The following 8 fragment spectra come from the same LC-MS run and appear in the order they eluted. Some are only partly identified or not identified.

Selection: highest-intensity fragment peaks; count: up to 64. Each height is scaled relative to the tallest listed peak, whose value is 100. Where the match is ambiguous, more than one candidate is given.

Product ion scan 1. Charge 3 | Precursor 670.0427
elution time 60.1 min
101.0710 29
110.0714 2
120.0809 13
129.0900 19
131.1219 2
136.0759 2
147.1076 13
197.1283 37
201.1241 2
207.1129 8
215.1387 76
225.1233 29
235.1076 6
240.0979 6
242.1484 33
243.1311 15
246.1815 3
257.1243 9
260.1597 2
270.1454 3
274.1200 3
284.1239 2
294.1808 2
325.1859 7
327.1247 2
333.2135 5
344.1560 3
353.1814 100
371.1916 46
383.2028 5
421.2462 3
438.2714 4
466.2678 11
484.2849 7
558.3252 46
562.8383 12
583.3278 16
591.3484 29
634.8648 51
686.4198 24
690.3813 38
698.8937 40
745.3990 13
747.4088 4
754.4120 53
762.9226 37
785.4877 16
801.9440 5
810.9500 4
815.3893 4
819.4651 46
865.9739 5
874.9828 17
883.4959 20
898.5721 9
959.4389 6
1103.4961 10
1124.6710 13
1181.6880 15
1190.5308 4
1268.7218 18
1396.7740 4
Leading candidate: E[+14.0157]VQLQQSGPELVKPGASVK - 90%
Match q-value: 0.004; Measured neutral mass: 2007.106 Da
Peak assignments:
101.0710 29 immonium Q
110.0714 2 unassigned
120.0809 13 unassigned
129.0900 19 unassigned
131.1219 2 unassigned
136.0759 2 unassigned
147.1076 13 unassigned
197.1283 37 unassigned
201.1241 2 unassigned
207.1129 8 unassigned
215.1387 76 a2
225.1233 29 b2-H2O
235.1076 6 unassigned
240.0979 6 unassigned
242.1484 33 internal-QL
243.1311 15 b2
246.1815 3 y2
257.1243 9 internal-QQ
260.1597 2 unassigned
270.1454 3 unassigned
274.1200 3 unassigned
284.1239 2 internal-GPE
294.1808 2 unassigned
325.1859 7 unassigned
327.1247 2 unassigned
333.2135 5 y3
344.1560 3 internal-QQS
353.1814 100 b3-H2O
371.1916 46 b3
383.2028 5 unassigned
421.2462 3 unassigned
438.2714 4 unassigned
466.2678 11 b4-H2O
484.2849 7 unassigned
558.3252 46 y6
562.8383 12 y11++
583.3278 16 unassigned
591.3484 29 y12++
634.8648 51 y13++
686.4198 24 y7
690.3813 38 y14-NH3++
698.8937 40 y14++
745.3990 13 unassigned
747.4088 4 unassigned
754.4120 53 y15-NH3++
762.9226 37 y15++
785.4877 16 y8
801.9440 5 unassigned
810.9500 4 y16-NH3++
815.3893 4 unassigned
819.4651 46 y16++
865.9739 5 unassigned
874.9828 17 y17-NH3++
883.4959 20 y17++
898.5721 9 y9
959.4389 6 unassigned
1103.4961 10 unassigned
1124.6710 13 y11
1181.6880 15 y12
1190.5308 4 unassigned
1268.7218 18 y13
1396.7740 4 y14

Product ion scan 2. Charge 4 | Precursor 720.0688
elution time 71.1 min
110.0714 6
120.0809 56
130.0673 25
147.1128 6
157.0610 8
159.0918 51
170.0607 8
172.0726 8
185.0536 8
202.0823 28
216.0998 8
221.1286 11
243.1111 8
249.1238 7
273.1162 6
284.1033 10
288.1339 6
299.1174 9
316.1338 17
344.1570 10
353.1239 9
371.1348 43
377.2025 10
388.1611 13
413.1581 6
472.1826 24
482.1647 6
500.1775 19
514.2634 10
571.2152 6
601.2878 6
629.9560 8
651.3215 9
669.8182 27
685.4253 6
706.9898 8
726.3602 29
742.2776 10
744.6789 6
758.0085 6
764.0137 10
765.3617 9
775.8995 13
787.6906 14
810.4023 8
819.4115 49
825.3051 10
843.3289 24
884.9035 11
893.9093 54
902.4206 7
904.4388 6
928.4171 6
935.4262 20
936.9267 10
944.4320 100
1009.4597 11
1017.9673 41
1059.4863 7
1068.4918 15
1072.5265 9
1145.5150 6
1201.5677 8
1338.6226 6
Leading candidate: SN[-17.0265]WEAGNTFTC[+45.9877]SVLHEGLHNHHTEK - 25%; else SNWEAGN[-17.0265]TFTC[+45.9877]SVLHEGLHNHHTEK - 15%
The doubt is over which residue is modified.
Measured neutral mass: 2876.246 Da
Peak assignments for the first candidate:
110.0714 6 immonium H
120.0809 56 immonium F
130.0673 25 y2-NH3++
147.1128 6 y1
157.0610 8 a2
159.0918 51 immonium W
170.0607 8 unassigned
172.0726 8 internal-GN
185.0536 8 b2
202.0823 28 unassigned
216.0998 8 internal-NT
221.1286 11 unassigned
243.1111 8 unassigned
249.1238 7 y4-NH3++
273.1162 6 unassigned
284.1033 10 internal-N[-17.0265]W
288.1339 6 unassigned
299.1174 9 unassigned
316.1338 17 unassigned
344.1570 10 internal-AGNT
353.1239 9 b3-H2O
371.1348 43 b3
377.2025 10 y3
388.1611 13 unassigned
413.1581 6 unassigned
472.1826 24 a4
482.1647 6 b4-H2O
500.1775 19 b4
514.2634 10 y4
571.2152 6 b5
601.2878 6 y10++
629.9560 8 y16+++
651.3215 9 y5
669.8182 27 y11++
685.4253 6 unassigned
706.9898 8 unassigned
726.3602 29 y12++
742.2776 10 b7
744.6789 6 unassigned
758.0085 6 unassigned
764.0137 10 unassigned
765.3617 9 y6
775.8995 13 y13++
787.6906 14 unassigned
810.4023 8 y14-H2O++
819.4115 49 y14++
825.3051 10 unassigned
843.3289 24 b8
884.9035 11 y15-H2O++
893.9093 54 y15++
902.4206 7 y7
904.4388 6 unassigned
928.4171 6 unassigned
935.4262 20 y16-H2O++
936.9267 10 unassigned
944.4320 100 y16++
1009.4597 11 y17-NH3++
1017.9673 41 y17++
1059.4863 7 y18-H2O++
1068.4918 15 y18++
1072.5265 9 y9
1145.5150 6 y20-NH3++
1201.5677 8 y10
1338.6226 6 y11

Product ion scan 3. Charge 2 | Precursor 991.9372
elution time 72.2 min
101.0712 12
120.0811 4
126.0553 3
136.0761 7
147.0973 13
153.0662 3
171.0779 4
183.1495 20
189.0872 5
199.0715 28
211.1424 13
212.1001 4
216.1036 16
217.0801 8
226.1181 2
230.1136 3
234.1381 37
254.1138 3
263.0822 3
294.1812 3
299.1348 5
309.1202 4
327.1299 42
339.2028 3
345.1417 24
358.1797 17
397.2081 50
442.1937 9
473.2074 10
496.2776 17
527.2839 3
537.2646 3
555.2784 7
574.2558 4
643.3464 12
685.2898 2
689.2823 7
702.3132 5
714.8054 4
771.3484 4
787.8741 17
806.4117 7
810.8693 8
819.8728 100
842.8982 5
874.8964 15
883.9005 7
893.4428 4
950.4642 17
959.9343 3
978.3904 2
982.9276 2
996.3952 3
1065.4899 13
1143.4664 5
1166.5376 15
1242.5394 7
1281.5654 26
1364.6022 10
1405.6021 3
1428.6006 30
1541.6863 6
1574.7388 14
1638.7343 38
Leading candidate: N[+0.9840]TQPIM[+15.9949]DTDGSYFVYSK - 98%
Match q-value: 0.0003; Measured neutral mass: 1981.860 Da
Peak assignments:
101.0712 12 immonium Q
120.0811 4 immonium F
126.0553 3 unassigned
136.0761 7 immonium Y
147.0973 13 unassigned
153.0662 3 unassigned
171.0779 4 unassigned
183.1495 20 internal-PI-CO
189.0872 5 a2
199.0715 28 b2-H2O
211.1424 13 internal-PI
212.1001 4 unassigned
216.1036 16 unassigned
217.0801 8 b2
226.1181 2 internal-QP
230.1136 3 internal-TQ
234.1381 37 unassigned
254.1138 3 unassigned
263.0822 3 unassigned
294.1812 3 unassigned
299.1348 5 unassigned
309.1202 4 unassigned
327.1299 42 b3-H2O
339.2028 3 internal-QPI
345.1417 24 b3
358.1797 17 internal-PIM[+15.9949]
397.2081 50 y3
442.1937 9 b4
473.2074 10 internal-PIM[+15.9949]D
496.2776 17 y4
527.2839 3 a5
537.2646 3 b5-H2O
555.2784 7 b5
574.2558 4 internal-PIM[+15.9949]DT
643.3464 12 y5
685.2898 2 b6-NH3
689.2823 7 internal-PIM[+15.9949]DTD
702.3132 5 b6
714.8054 4 y12++
771.3484 4 y13++
787.8741 17 y14-CH4SO++
806.4117 7 y6
810.8693 8 y14-H2O++
819.8728 100 y14++
842.8982 5 unassigned
874.8964 15 y15-H2O++
883.9005 7 y15++
893.4428 4 y7
950.4642 17 y8
959.9343 3 parent-CH4SO++
978.3904 2 unassigned
982.9276 2 parent-H2O++
996.3952 3 unassigned
1065.4899 13 y9
1143.4664 5 unassigned
1166.5376 15 y10
1242.5394 7 unassigned
1281.5654 26 y11
1364.6022 10 y12-CH4SO
1405.6021 3 unassigned
1428.6006 30 y12
1541.6863 6 y13
1574.7388 14 y14-CH4SO
1638.7343 38 y14

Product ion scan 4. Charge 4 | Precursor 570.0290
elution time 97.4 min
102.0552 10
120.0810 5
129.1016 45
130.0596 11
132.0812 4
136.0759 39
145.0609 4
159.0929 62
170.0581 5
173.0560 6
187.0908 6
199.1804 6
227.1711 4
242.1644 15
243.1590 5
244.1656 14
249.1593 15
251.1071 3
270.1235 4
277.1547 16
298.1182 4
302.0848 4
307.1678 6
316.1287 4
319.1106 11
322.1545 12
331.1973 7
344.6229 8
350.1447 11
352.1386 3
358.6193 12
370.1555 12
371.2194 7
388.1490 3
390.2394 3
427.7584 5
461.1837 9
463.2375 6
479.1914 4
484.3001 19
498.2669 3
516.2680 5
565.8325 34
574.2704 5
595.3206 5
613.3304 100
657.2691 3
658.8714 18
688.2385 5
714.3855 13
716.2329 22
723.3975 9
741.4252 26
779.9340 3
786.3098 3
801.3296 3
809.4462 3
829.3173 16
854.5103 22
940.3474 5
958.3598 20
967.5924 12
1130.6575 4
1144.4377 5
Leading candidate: ASQN[+0.9840]VGSDVAWYQQKPGQSPK with an M+1 precursor - 50%; else ASQNVGSDVAWYQ[+0.9840]QKPGQSPK with an M+1 precursor - 10%; else ASQNVGSDVAWYQQ[+0.9840]KPGQSPK with an M+1 precursor - 10%; else ASQ[+0.9840]NVGSDVAWYQQKPGQSPK with an M+1 precursor - 5%
Measured neutral mass: 2276.087 Da (M+1 peak)
Peak assignments for the first candidate:
102.0552 10 unassigned
120.0810 5 unassigned
129.1016 45 y1-H2O
130.0596 11 unassigned
132.0812 4 unassigned
136.0759 39 immonium Y
145.0609 4 unassigned
159.0929 62 immonium W
170.0581 5 unassigned
173.0560 6 unassigned
187.0908 6 unassigned
199.1804 6 unassigned
227.1711 4 unassigned
242.1644 15 unassigned
243.1590 5 unassigned
244.1656 14 y2
249.1593 15 unassigned
251.1071 3 unassigned
270.1235 4 unassigned
277.1547 16 unassigned
298.1182 4 unassigned
302.0848 4 unassigned
307.1678 6 y6++
316.1287 4 unassigned
319.1106 11 unassigned
322.1545 12 unassigned
331.1973 7 y3
344.6229 8 unassigned
350.1447 11 unassigned
352.1386 3 unassigned
358.6193 12 unassigned
370.1555 12 unassigned
371.2194 7 y7++
388.1490 3 unassigned
390.2394 3 unassigned
427.7584 5 unassigned
461.1837 9 unassigned
463.2375 6 unassigned
479.1914 4 unassigned
484.3001 19 unassigned
498.2669 3 y5-H2O
516.2680 5 unassigned
565.8325 34 unassigned
574.2704 5 unassigned
595.3206 5 y6-H2O
613.3304 100 y6
657.2691 3 unassigned
658.8714 18 unassigned
688.2385 5 unassigned
714.3855 13 unassigned
716.2329 22 unassigned
723.3975 9 unassigned
741.4252 26 y7
779.9340 3 unassigned
786.3098 3 unassigned
801.3296 3 unassigned
809.4462 3 unassigned
829.3173 16 unassigned
854.5103 22 unassigned
940.3474 5 unassigned
958.3598 20 unassigned
967.5924 12 unassigned
1130.6575 4 unassigned
1144.4377 5 unassigned

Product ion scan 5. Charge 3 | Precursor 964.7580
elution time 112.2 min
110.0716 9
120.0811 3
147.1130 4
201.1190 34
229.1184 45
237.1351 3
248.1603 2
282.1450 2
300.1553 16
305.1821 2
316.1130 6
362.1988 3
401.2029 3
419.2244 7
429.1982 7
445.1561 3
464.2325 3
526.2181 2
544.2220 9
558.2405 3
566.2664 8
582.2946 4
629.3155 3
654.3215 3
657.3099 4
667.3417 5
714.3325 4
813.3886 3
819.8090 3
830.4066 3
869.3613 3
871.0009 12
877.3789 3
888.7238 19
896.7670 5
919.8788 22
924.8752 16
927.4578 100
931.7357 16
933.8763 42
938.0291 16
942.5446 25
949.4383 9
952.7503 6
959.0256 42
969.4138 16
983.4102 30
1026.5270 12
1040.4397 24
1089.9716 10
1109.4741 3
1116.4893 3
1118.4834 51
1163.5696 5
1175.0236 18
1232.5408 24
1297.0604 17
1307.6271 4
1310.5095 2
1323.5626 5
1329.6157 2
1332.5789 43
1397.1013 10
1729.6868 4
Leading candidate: no confident match
Measured neutral mass: 2891.252 Da

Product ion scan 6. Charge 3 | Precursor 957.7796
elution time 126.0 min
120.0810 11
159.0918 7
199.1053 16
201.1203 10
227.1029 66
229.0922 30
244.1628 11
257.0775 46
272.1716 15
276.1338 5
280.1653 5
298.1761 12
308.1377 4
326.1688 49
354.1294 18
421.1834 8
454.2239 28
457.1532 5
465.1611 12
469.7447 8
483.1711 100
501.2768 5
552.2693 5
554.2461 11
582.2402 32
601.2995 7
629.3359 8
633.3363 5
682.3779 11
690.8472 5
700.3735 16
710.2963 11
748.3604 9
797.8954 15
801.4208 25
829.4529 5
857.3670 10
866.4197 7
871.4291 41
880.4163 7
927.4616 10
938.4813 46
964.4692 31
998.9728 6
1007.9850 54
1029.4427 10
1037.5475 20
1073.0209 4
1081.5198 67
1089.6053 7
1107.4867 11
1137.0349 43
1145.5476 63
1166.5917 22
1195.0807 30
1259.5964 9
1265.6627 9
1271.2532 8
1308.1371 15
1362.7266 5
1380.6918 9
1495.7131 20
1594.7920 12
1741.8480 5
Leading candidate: [+26.0157]-DDPEVQFSWFVDDVEVHTAQTQPR - 85%
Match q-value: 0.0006; Measured neutral mass: 2870.317 Da
Peak assignments:
120.0810 11 immonium F
159.0918 7 immonium W
199.1053 16 unassigned
201.1203 10 unassigned
227.1029 66 internal-PE
229.0922 30 unassigned
244.1628 11 unassigned
257.0775 46 b2
272.1716 15 y2
276.1338 5 internal-QF
280.1653 5 unassigned
298.1761 12 unassigned
308.1377 4 unassigned
326.1688 49 internal-PEV
354.1294 18 b3
421.1834 8 unassigned
454.2239 28 unassigned
457.1532 5 unassigned
465.1611 12 b4-H2O
469.7447 8 y8++
483.1711 100 b4
501.2768 5 y4
552.2693 5 unassigned
554.2461 11 a5
582.2402 32 b5
601.2995 7 internal-PEVQF
629.3359 8 y5
633.3363 5 y11++
682.3779 11 unassigned
690.8472 5 y12++
700.3735 16 y6
710.2963 11 b6
748.3604 9 y13++
797.8954 15 y14++
801.4208 25 y7
829.4529 5 unassigned
857.3670 10 b7
866.4197 7 unassigned
871.4291 41 y15++
880.4163 7 unassigned
927.4616 10 unassigned
938.4813 46 y8
964.4692 31 y16++
998.9728 6 y17-H2O++
1007.9850 54 y17++
1029.4427 10 unassigned
1037.5475 20 y9
1073.0209 4 unassigned
1081.5198 67 y18++
1089.6053 7 unassigned
1107.4867 11 unassigned
1137.0349 43 y19-NH3++
1145.5476 63 y19++
1166.5917 22 y10
1195.0807 30 y20++
1259.5964 9 y21++
1265.6627 9 y11
1271.2532 8 unassigned
1308.1371 15 y22++
1362.7266 5 unassigned
1380.6918 9 y12
1495.7131 20 y13
1594.7920 12 y14
1741.8480 5 y15

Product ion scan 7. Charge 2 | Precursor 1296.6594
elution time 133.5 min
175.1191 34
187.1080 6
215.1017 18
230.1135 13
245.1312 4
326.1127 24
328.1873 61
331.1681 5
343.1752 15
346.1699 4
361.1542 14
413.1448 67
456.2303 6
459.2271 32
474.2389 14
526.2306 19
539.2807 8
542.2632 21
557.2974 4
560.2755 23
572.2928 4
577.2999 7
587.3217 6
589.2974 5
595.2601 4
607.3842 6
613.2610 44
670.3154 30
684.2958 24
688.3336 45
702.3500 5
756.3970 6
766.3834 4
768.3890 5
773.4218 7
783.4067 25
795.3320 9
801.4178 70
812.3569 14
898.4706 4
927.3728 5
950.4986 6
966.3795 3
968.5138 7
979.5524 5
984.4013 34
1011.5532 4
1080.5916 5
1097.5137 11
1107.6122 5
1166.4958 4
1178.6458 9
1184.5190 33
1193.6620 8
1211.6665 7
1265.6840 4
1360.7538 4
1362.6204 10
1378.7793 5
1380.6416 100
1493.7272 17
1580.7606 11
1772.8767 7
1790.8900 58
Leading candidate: GVLM[+15.9949]TQSPLSLPVRLGDQASISC[+47.9847]R - 40%
Measured neutral mass: 2591.304 Da
Peak assignments:
175.1191 34 y1
187.1080 6 unassigned
215.1017 18 unassigned
230.1135 13 unassigned
245.1312 4 unassigned
326.1127 24 y2
328.1873 61 unassigned
331.1681 5 unassigned
343.1752 15 unassigned
346.1699 4 unassigned
361.1542 14 unassigned
413.1448 67 y3
456.2303 6 unassigned
459.2271 32 unassigned
474.2389 14 unassigned
526.2306 19 y4
539.2807 8 unassigned
542.2632 21 unassigned
557.2974 4 unassigned
560.2755 23 unassigned
572.2928 4 unassigned
577.2999 7 unassigned
587.3217 6 unassigned
589.2974 5 unassigned
595.2601 4 unassigned
607.3842 6 internal-PLSLPV
613.2610 44 y5
670.3154 30 unassigned
684.2958 24 y6
688.3336 45 unassigned
702.3500 5 unassigned
756.3970 6 unassigned
766.3834 4 unassigned
768.3890 5 unassigned
773.4218 7 unassigned
783.4067 25 unassigned
795.3320 9 y7-NH3
801.4178 70 unassigned
812.3569 14 y7
898.4706 4 unassigned
927.3728 5 unassigned
950.4986 6 unassigned
966.3795 3 unassigned
968.5138 7 unassigned
979.5524 5 unassigned
984.4013 34 y9
1011.5532 4 unassigned
1080.5916 5 unassigned
1097.5137 11 unassigned
1107.6122 5 unassigned
1166.4958 4 unassigned
1178.6458 9 unassigned
1184.5190 33 unassigned
1193.6620 8 unassigned
1211.6665 7 unassigned
1265.6840 4 unassigned
1360.7538 4 unassigned
1362.6204 10 unassigned
1378.7793 5 unassigned
1380.6416 100 unassigned
1493.7272 17 unassigned
1580.7606 11 unassigned
1772.8767 7 unassigned
1790.8900 58 unassigned

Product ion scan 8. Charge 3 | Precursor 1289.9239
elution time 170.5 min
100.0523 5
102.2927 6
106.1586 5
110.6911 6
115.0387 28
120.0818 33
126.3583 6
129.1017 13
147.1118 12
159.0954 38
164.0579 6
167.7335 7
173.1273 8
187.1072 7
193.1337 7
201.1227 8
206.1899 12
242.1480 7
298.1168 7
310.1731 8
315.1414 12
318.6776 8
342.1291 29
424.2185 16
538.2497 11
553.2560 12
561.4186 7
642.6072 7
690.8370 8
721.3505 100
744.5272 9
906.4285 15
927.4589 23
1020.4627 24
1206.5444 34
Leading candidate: DKVSLTC[+45.9877]M[+15.9949]ITNFFPEDITVEWQWNGQPAENYK with an M+2 precursor - 65%; else DKVSLTC[+45.9877]MITNFFPEDITVEW[+15.9949]QWNGQPAENYK with an M+2 precursor - 5%; else DKVSLTC[+45.9877]M[+15.9949]ITN[+0.9840]FFPEDITVEWQWNGQPAENYK with an M+1 precursor - 5%
Measured neutral mass: 3866.750 Da (M+2 peak)
Peak assignments for the first candidate:
100.0523 5 unassigned
102.2927 6 unassigned
106.1586 5 unassigned
110.6911 6 unassigned
115.0387 28 unassigned
120.0818 33 immonium F
126.3583 6 unassigned
129.1017 13 y1-H2O
147.1118 12 y1
159.0954 38 unassigned
164.0579 6 unassigned
167.7335 7 unassigned
173.1273 8 internal-SL-CO
187.1072 7 internal-VS
193.1337 7 unassigned
201.1227 8 internal-SL
206.1899 12 unassigned
242.1480 7 unassigned
298.1168 7 unassigned
310.1731 8 y2
315.1414 12 internal-WQ
318.6776 8 unassigned
342.1291 29 internal-PED
424.2185 16 y3
538.2497 11 unassigned
553.2560 12 y4
561.4186 7 unassigned
642.6072 7 unassigned
690.8370 8 unassigned
721.3505 100 y6
744.5272 9 unassigned
906.4285 15 y8
927.4589 23 unassigned
1020.4627 24 y9
1206.5444 34 y10

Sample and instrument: Proteolytic enzyme: trypsin. Recorded on LTQ Orbitrap Elite.